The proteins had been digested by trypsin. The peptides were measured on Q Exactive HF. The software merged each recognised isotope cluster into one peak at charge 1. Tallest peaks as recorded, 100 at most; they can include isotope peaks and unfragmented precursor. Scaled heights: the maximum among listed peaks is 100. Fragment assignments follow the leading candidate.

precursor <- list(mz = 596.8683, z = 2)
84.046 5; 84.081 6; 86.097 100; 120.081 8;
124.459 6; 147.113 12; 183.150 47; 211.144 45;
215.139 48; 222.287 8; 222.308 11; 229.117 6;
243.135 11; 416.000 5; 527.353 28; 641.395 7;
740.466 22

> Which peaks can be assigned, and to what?
  147.11 y1 +K
  527.35 y5
  641.40 y6 +N
  740.47 y7 +V
  243.14 b2 +LE
  215.14 a2
  183.15 internal PL-CO
  211.14 internal PL
  84.05 imm E-H2O
  84.08 imm K-NH3
  86.10 imm L/I

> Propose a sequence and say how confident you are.
  LEPLVNPGLLK (confidence 99%)

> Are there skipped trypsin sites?
No missed cleavages.